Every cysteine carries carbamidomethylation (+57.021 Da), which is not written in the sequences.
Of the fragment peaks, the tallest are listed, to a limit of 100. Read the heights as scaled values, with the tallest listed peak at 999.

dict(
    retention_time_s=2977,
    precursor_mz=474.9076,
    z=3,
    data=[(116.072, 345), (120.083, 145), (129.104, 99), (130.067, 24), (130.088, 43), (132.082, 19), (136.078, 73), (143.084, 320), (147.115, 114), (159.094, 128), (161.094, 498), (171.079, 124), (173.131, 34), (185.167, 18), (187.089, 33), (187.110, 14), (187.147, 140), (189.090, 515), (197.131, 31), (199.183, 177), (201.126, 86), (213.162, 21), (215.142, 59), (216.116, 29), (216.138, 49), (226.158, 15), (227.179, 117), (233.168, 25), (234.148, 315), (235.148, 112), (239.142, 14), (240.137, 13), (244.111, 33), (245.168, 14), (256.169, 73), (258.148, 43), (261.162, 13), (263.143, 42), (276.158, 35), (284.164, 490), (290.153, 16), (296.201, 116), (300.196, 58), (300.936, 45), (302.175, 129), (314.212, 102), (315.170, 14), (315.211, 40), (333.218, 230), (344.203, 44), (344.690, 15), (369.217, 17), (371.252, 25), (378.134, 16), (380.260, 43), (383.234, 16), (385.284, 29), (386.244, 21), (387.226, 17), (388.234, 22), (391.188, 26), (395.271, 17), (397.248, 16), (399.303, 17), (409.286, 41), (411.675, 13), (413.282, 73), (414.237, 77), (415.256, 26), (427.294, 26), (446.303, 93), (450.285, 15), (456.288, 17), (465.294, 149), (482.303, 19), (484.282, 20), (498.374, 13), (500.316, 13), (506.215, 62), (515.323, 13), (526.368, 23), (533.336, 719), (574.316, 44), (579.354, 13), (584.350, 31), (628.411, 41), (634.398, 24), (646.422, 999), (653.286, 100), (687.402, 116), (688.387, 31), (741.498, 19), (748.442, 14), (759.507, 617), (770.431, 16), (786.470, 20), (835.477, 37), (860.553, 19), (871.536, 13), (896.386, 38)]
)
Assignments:
y1 +K 147.12
y2 +E 276.16
y3 +D 391.19
y4 +D 506.22
y5 +F 653.29
y7 +GW 896.39
b3 +KAD 315.17
b4 +V 414.24
b6 +IG 584.35
b7 +W 770.43
y1-H2O 129.10
y1-NH3 130.09
y2-H2O 258.15
y2-NH3 2+ 130.07
y3-H2O 2+ 187.09
y6-NH3 2+ 411.68
b6-NH3 2+ 284.16
a4 386.24
imm(F) 120.08
imm(W) 159.09
Possible sequences:
#1 KADVIGWFDDEK | 99%
Modified residues: none
Bond coverage: 9 of 11
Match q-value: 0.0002
Protein's organism: Carnobacterium maltaromaticum
Stretches of unproven order: K1-D3
Likely interfering peptide: STILSIVSK, charge 2, m/z 474.30; its peaks: b2 189.09, y2 234.15, b3 302.18, y3 333.22, y4 446.30, y5 533.34, y6 646.42, y7 759.51, y8 860.55

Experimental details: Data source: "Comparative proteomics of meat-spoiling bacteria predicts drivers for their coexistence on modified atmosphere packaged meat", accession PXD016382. Experimental condition: material: bacterial cells; medium: meat simulation medium; time: exponential growth phase. Proteins were cut into peptides with trypsin. The instrument was Q Exactive HF-X, and the fragmentation method was HCD.